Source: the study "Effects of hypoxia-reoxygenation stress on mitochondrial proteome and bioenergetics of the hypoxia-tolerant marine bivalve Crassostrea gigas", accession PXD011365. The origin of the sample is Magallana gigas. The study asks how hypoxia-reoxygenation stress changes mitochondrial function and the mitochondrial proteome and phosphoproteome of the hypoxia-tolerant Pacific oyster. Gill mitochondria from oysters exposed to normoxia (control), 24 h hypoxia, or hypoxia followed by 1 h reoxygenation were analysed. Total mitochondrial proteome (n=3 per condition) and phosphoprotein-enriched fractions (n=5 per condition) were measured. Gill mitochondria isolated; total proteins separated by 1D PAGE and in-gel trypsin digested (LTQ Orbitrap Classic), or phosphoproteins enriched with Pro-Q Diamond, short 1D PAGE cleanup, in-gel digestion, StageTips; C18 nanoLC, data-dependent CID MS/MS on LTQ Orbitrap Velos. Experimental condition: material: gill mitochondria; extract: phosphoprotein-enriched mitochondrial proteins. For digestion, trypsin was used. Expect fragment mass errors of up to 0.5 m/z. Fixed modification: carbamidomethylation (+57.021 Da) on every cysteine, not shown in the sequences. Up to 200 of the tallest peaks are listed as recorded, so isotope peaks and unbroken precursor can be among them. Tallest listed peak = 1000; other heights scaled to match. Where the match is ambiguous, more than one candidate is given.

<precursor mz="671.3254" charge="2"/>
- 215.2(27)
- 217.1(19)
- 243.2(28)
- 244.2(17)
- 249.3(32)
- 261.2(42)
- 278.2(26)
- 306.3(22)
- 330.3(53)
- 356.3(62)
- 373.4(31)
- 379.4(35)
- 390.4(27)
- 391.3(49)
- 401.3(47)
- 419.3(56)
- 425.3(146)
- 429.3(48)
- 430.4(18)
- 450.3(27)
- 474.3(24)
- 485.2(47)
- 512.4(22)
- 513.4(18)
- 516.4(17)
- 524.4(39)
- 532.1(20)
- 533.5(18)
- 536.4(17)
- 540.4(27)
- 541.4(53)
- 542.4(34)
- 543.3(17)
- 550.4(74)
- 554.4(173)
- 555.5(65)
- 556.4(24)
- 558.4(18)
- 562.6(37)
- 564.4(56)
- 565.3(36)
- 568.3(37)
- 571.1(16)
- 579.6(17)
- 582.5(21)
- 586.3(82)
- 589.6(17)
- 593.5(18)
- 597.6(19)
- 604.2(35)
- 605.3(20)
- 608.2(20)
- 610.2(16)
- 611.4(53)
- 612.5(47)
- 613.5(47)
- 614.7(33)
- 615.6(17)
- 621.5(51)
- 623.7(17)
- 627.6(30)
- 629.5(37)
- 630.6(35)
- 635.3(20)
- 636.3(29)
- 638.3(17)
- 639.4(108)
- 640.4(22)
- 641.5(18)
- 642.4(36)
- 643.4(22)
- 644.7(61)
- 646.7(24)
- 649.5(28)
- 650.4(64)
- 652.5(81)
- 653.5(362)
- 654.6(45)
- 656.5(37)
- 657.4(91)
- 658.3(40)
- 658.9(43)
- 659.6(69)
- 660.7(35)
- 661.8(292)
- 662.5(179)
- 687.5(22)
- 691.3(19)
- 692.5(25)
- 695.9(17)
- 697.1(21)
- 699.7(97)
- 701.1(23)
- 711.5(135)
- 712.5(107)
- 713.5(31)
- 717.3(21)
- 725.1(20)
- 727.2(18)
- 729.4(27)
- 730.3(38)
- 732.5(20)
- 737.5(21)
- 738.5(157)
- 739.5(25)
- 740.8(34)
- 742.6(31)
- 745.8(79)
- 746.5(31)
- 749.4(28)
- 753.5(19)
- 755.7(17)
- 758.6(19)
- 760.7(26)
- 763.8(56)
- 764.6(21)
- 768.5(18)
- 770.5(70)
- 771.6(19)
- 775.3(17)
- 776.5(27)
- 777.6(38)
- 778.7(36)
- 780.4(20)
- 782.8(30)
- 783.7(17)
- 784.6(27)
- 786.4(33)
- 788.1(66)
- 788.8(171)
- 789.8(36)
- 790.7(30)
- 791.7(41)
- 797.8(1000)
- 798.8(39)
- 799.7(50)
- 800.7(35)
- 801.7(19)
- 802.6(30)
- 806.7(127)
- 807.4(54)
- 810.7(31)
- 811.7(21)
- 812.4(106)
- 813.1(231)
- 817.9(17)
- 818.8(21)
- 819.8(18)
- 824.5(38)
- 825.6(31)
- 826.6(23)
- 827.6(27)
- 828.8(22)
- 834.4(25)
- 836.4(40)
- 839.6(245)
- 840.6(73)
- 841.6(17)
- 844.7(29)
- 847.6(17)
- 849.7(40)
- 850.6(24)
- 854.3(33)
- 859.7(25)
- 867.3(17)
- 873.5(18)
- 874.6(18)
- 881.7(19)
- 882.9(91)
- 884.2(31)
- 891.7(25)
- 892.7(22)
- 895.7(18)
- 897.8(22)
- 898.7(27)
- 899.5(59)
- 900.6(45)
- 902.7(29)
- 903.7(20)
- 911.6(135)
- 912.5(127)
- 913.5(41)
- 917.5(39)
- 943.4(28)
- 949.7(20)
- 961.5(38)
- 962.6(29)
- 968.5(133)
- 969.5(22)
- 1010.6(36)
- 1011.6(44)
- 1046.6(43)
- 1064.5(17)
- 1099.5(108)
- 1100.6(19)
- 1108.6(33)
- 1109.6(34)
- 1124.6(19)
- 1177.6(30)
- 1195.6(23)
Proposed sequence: ELMETALEFMK
Confidence in the match: 99%
Could also be: none
Mods: none
Calculated monoisotopic mass: 1340.6356 Da
Backbone bonds with an ion: 8 of 10
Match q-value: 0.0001
Interpreted peaks: 278.2: y2 +MK; 425.3: y3 +F; 554.4: y4 +E; 738.5: y6 +AL; 839.6: y7 +T; 968.5: y8 +E; 1099.5: y9 +M; 243.2: b2 +EL; 917.5: b8; 1195.6: b10 +FM; 261.2: y2-NH3; 650.4: y5-NH3; 356.3: b3-H2O; 586.3: b5-H2O; 657.4: b6-H2O; 770.5: b7-H2O; 899.5: b8-H2O; 1046.6: b9-H2O; 1177.6: b10-H2O; 215.2: a2; 662.5: parent-H2O++; 555.5: y4 M+1; 658.3: b6-H2O M+1; 739.5: y6 M+1; 771.6: b7-H2O M+1; 840.6: y7 M+1; 969.5: y8 M+1; 1100.6: y9 M+1